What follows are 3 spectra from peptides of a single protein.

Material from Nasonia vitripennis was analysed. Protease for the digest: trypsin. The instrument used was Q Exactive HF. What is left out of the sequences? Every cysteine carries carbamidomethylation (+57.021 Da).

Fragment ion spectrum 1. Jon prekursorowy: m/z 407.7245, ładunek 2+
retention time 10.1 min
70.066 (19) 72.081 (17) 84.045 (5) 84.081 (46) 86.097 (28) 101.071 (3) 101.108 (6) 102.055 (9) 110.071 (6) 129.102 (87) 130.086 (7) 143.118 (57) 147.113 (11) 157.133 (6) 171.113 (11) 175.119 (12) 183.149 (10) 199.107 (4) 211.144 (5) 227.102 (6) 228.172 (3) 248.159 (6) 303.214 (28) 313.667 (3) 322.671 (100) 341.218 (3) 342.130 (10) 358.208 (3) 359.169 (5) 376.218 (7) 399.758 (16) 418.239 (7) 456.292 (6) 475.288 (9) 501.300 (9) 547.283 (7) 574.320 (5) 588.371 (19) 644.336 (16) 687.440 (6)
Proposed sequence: GLPEDKR (high)
Fragment assignments: imm P = 70.07 | imm E-H2O = 84.05 | imm K-NH3 = 84.08 | imm L/I = 86.10 | imm K = 101.11 | imm E = 102.06 | a2 = 143.12 | b2 = 171.11 | y1 = 175.12 | int. LP-CO = 183.15 | int. PE-CO = 199.11 | int. LP = 211.14 | int. PE = 227.10 | y2 = 303.21 | y5-H2O 2+ = 313.67 | y5 2+ = 322.67 | int. PED = 342.13 | y3 = 418.24 | y4 = 547.28 | y5 = 644.34
Probably co-isolated: KVIVQTK (2+), giving y1 = 147.11 | b2 = 228.17 | y2 = 248.16 | y3 = 376.22 | y4 = 475.29 | y5 = 588.37 | y6 = 687.44

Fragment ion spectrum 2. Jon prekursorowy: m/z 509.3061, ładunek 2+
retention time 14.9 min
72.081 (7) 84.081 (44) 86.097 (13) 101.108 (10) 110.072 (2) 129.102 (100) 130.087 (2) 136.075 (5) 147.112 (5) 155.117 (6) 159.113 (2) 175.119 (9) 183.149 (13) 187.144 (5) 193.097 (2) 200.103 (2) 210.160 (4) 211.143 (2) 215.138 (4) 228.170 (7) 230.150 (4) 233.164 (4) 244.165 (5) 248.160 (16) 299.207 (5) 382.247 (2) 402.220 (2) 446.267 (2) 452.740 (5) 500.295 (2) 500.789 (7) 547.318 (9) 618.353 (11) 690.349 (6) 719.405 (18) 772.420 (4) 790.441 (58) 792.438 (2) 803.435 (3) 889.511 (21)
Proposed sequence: KVATATTLGR (high)
Fragment assignments: imm V = 72.08 | imm K-NH3 = 84.08 | imm L/I = 86.10 | a1 = 101.11 | y1 = 175.12 | int. TL-CO = 187.14 | b2-H2O = 210.16 | b2-NH3 = 211.14 | int. TL = 215.14 | b2 = 228.17 | b3 = 299.21 | b4-H2O = 382.25 | y4 = 446.27 | p-H2O 2+ = 500.30 | p-NH3 2+ = 500.79 | y5 = 547.32 | y6 = 618.35 | y7 = 719.41 | y8 = 790.44 | y9 = 889.51

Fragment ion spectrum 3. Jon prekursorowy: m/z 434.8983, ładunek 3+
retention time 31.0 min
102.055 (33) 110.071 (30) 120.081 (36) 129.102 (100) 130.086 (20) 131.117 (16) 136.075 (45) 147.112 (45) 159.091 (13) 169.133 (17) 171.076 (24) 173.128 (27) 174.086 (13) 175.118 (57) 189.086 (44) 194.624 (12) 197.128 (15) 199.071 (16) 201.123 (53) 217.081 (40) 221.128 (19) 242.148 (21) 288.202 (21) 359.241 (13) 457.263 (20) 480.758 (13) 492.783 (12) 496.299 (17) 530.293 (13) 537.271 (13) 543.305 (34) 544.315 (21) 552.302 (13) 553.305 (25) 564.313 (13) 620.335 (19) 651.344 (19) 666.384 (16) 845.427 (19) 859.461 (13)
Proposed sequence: TKDIDSFHLAR (high)
Fragment assignments: imm H = 110.07 | imm F = 120.08 | y1 = 175.12 | y3 = 359.24 | y4 = 496.30 | y9 2+ = 537.27 | y7 = 845.43

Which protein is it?
Cystathionine beta-synthase (100115316, A0A7M7GAW2).

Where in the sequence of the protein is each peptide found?
TKDIDSFHLAR (287-297), GLPEDKR (324-330), KVATATTLGR (450-459).

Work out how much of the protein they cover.
28 of 499 residues (6%).